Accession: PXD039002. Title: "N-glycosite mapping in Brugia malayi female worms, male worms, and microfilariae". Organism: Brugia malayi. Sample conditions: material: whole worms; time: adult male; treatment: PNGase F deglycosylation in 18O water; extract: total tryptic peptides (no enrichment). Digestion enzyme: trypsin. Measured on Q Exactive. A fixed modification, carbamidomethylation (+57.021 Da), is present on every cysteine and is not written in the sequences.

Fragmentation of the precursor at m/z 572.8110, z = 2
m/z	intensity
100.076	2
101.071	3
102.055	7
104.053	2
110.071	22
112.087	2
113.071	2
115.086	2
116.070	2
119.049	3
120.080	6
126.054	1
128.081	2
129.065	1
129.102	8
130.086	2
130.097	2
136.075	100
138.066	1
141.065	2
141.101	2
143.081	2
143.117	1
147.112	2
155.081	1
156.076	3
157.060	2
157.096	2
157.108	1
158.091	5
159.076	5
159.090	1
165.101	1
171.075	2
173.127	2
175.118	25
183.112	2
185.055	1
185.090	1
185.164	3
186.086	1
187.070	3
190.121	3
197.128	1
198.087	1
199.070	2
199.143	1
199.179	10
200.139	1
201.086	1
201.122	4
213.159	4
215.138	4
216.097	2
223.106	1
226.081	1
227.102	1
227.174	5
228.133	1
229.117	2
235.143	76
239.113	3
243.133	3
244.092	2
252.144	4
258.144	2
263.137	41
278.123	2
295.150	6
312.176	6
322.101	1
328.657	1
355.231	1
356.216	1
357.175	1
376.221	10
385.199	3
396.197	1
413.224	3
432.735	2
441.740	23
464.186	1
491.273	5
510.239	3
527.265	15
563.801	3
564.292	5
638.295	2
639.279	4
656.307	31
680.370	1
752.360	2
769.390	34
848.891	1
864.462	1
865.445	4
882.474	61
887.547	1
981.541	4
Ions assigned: 175.118: y1; 312.176: y2; 413.224: y3; 527.265: y4; 656.307: y5; 328.657: y5^2+; 769.390: y6; 385.199: y6^2+; 882.474: y7; 441.740: y7^2+; 981.541: y8; 491.273: y8^2+; 263.137: b2; 376.221: b3; 157.108: y1-18; 158.091: y1-17; 295.150: y2-17; 396.197: y3-17; 510.239: y4-17; 638.295: y5-18; 639.279: y5-17; 752.360: y6-17; 864.462: y7-18; 865.445: y7-17; 432.735: y7-18^2+; 235.143: a2; 563.801: precursor-18^2+; 564.292: precursor-17^2+; 185.164: int. VL-28; 198.087: int. NT-18; 199.179: int. LL-28; 213.159: int. VL; 215.138: int. LE-28; 216.097: int. NT; 226.081: int. EN-18; 227.174: int. LL; 239.113: int. TH; 243.133: int. LE; 244.092: int. EN; 356.216: int. LLE; 357.175: int. LEN; 102.055: imm E; 110.071: imm H; 112.087: imm R-17; 136.075: imm Y
Top candidate: YVLLENTHR
Assignment confidence: 0.99
Intensity explained: 83%
Backbone bonds with an ion: 8 of 8